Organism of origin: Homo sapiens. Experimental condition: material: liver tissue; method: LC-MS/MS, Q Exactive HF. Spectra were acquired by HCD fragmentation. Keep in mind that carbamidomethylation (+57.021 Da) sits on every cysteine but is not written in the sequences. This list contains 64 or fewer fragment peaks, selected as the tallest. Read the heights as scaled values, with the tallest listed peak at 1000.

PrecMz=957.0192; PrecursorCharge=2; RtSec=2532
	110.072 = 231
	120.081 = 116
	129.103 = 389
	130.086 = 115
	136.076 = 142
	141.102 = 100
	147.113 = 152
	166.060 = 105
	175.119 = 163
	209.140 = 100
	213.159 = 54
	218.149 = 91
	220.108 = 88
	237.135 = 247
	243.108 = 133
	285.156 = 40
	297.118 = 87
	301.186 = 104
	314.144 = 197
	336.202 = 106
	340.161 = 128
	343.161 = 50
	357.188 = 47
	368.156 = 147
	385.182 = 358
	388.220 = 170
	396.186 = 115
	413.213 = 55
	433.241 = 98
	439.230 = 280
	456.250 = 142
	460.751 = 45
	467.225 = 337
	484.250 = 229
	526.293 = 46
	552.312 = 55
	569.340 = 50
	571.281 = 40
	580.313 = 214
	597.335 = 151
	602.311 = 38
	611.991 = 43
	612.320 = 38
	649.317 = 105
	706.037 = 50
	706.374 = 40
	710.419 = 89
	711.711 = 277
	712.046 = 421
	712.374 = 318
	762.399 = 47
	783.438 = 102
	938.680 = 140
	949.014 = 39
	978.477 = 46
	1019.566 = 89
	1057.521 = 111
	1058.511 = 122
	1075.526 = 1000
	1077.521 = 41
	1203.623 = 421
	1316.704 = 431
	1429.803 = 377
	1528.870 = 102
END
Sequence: AAGNAVIIKPSELSENTAK (99%)
PTMs: none
Molecular formula: C82H141N23O29
Theoretical neutral mass: 1912.0266 Da
Matched intensity: 59%
Stretches of unproven order: A1-N4, S11-E12, S14-E15, N16-T17
Peak assignments: 129.103 (y1-H2O+); 130.086 (y1-NH3+); 147.113 (y1+); 213.159 (int. VI); 218.149 (y2+); 243.108 (int. AGN); 285.156 (int. NAV); 297.118 (b4-NH3+); 301.186 (y3-H2O+); 314.144 (b4+); 357.188 (a5+); 368.156 (b5-NH3+); 385.182 (b5+); 433.241 (y4+); 467.225 (b6-NH3+); 484.250 (b6+); 569.340 (a7+); 580.313 (b7-NH3+); 597.335 (b7+); 602.311 (y11++); 649.317 (y6+); 710.419 (b8+); 762.399 (y7+); 978.477 (y9+); 1057.521 (y10-H2O+); 1058.511 (y10-NH3+); 1075.526 (y10+); 1203.623 (y11+); 1316.704 (y12+); 1429.803 (y13+); 1528.870 (y14+)